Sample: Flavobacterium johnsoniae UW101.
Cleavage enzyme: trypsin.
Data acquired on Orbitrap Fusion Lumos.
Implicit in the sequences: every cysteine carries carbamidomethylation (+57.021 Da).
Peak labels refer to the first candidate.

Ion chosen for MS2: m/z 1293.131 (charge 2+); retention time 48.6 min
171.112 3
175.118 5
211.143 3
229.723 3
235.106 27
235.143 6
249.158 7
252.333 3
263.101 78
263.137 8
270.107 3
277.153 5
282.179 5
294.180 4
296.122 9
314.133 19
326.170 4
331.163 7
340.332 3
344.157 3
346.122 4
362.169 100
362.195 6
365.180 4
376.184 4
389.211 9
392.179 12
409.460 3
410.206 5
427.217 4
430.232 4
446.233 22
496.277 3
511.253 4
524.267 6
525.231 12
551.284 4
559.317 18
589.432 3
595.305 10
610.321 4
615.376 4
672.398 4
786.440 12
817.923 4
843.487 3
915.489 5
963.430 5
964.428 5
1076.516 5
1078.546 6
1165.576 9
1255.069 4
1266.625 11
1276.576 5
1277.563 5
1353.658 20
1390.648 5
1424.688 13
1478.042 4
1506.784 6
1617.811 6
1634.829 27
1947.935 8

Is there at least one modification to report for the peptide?
The answer is no.

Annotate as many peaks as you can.
389.211,y4
446.233,y5 +G
559.317,y6 +L
672.398,y7 +I
786.440,y8 +N
915.489,y9 +E
1078.546,y10 +Y
1165.576,y11 +S
1266.625,y12 +T
1353.658,y13 +S
1424.688,y14 +A
1634.829,y16 +PL
817.923,y16^2
263.101,b2 +DF
362.169,b3 +V
525.231,b4 +Y
1617.811,y16-NH3
344.157,b3-H2O
235.106,a2
171.112,LG internal
211.143,LP internal
235.143,VY-CO internal
249.158,YL-CO internal
263.137,VY internal
277.153,YL internal
282.179,PLA internal
296.122,PTD-H2O internal
314.133,PTD internal
326.170,DPL internal
410.206,FVY internal
427.217,LPTD internal
524.267,PTDPL internal
595.305,PTDPLA internal

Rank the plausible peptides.
DFVYLPTDPLASTSYENILGGNAK
Confidence in the match: confident, 99%

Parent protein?
SusC-like TonB-dependent receptor (Fjoh_0736, A5FLZ8), residues 610 to 633.

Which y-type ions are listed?
y4, y5, y6, y7, y8, y9, y10, y11, y12, y13, y14 and y16.